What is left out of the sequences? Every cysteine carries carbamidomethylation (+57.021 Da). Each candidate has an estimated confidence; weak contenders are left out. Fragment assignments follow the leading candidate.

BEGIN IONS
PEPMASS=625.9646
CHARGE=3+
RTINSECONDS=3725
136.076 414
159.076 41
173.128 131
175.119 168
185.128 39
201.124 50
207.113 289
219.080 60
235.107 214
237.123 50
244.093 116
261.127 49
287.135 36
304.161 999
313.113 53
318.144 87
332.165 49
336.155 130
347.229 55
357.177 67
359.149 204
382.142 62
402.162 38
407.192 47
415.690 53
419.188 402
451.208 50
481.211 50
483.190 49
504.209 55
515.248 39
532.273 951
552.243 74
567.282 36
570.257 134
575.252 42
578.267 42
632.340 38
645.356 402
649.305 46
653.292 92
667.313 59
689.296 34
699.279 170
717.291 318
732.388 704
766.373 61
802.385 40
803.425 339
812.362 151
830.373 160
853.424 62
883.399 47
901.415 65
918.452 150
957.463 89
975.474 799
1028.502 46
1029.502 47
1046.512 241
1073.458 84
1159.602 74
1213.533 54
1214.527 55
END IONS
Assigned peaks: y1 (175.119) | y2 (304.161) | y3 (419.188) | y4 (532.273) | y5 (645.356) | y6 (732.388) | y7 (803.425) | y8 (918.452) | y9 (975.474) | y10 (1046.512) | y11 (1159.602) | b2 (235.107) | b3 (336.155) | b5 (570.257) | b6 (717.291) | b7 (830.373) | b8 (901.415) | b10 (1073.458) | y2-NH3 (287.135) | y3-NH3 (402.162) | y4-NH3 (515.248) | y9-H2O (957.463) | y10-H2O (1028.502) | b3-H2O (318.144) | b4-H2O (481.211) | b5-H2O (552.243) | b6-CH4SO (653.292) | b6-H2O (699.279) | b7-CH4SO (766.373) | b7-H2O (812.362) | b8-H2O (883.399) | a2 (207.113) | a6 (689.296) | a7 (802.385) | int. AS (159.076) | int. SI-CO (173.128) | int. LA (185.128) | int. SI (201.124) | int. AM(ox) (219.080) | int. AGD (244.093) | int. M(ox)L (261.127) | int. AM(ox)L (332.165) | int. LAGD (357.177) | int. YAM(ox) (382.142) | int. ATYA (407.192) | int. TYAM(ox) (483.190) | imm Y (136.076) | y10-H2O M+1 (1029.502)
Top candidate: YATYAM(ox)LAGDASILDER (0.99)
Modified residues: oxidation on M6
Chemical formula: C81H126N20O29S
Calculated mass: 1874.8720 Da
Cleavages seen: 14 of 16
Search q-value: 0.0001
Protein: Allophycocyanin beta chain (apcB, Q01952)
Residues whose order the peaks leave open: Y1-A2, Y4-A5

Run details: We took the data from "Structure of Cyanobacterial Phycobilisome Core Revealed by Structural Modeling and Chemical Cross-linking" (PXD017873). The biological material was derived from Synechocystis sp. PCC 6803 substr. GT-S. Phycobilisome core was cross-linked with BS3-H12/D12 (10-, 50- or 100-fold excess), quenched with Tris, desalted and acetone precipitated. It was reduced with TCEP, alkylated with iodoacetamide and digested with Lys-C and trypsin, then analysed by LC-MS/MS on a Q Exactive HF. Sample details: treatment: BS3 chemical cross-linking. Protease used: trypsin. Data were collected on Q Exactive HF.